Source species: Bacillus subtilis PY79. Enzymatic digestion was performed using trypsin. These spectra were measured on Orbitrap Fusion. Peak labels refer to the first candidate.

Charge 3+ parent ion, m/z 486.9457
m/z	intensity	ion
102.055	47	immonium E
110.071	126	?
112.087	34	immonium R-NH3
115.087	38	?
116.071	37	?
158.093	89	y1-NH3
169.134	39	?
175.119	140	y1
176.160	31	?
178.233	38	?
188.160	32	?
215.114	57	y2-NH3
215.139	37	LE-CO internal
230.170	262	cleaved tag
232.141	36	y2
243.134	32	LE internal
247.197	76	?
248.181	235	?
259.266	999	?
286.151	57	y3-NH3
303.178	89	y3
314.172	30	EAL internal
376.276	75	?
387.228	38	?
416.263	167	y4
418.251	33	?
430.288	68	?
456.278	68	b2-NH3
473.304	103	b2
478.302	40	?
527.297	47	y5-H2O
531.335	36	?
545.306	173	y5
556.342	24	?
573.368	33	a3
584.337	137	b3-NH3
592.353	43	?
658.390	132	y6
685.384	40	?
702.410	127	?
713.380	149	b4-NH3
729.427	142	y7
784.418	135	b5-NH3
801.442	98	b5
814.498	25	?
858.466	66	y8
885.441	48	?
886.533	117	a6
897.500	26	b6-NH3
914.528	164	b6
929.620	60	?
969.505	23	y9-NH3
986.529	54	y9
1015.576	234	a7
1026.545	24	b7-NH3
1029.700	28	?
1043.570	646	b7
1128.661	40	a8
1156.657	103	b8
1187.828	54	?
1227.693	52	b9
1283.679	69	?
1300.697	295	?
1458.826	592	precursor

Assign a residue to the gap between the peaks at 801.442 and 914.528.
Gap of 113.086 observed, consistent with residue mass 113.084 for leucine or isoleucine (L/I).

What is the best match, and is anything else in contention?
(+229.16)-SRQEALEIAGR [high, 99%]

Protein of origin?
Translation initiation factor IF-3 (infC, P55872), residues 31 to 41.

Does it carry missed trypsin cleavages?
1; cleavage was missed after R2.